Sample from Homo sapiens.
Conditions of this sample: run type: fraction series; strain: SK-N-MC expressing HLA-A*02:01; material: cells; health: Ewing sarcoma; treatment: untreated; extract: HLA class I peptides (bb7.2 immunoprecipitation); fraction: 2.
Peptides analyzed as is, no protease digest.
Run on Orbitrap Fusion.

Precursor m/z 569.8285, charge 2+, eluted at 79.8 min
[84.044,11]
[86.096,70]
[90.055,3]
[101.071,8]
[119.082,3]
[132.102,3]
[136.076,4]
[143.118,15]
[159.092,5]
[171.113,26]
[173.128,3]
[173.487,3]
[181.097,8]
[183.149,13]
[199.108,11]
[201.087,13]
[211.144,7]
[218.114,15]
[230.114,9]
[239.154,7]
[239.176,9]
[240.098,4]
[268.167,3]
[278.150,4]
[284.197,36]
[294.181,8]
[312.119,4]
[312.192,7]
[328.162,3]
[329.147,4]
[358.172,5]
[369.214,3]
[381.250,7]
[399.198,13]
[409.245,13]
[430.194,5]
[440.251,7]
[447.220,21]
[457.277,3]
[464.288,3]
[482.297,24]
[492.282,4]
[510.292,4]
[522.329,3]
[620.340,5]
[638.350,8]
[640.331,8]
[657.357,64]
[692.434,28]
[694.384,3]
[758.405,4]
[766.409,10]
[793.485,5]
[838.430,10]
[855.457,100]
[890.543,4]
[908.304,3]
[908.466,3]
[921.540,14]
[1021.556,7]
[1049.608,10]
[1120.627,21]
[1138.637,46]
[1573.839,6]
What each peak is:
  84.044 imm Q-NH3
  86.096 imm L/I
  90.055 y1
  101.071 imm Q
  143.118 a2
  171.113 b2
  181.097 internal PT-H2O
  183.149 internal LP-CO
  199.108 internal PT
  201.087 y2-NH3
  211.144 internal LP
  218.114 y2
  230.114 internal TQ
  284.197 b3
  294.181 internal LPT-H2O
  312.192 internal LPT
  328.162 y3-H2O
  329.147 y3-NH3
  358.172 internal TQQ
  381.250 b4
  409.245 internal LPTP
  430.194 y4-NH3
  440.251 internal PITQ
  447.220 y4
  464.288 b5-H2O
  482.297 b5
  510.292 internal PTPIT
  638.350 internal PTPITQ
  640.331 y6-NH3
  657.357 y6
  692.434 b7
  758.405 y7
  793.485 b8
  838.430 y8-NH3
  855.457 y8
  921.540 b9
  1049.608 b10
Rank 1: GLLPTPITQQA - firm, 99%
Mass error: +2.7 ppm | Matched intensity: 77% | Cleavages seen: 8 of 10 | Protein match: Protein PRRC1 (PRRC1, Q96M27) | Residues: 165-175 | Species: Homo sapiens | Neutral mass: 1137.642 Da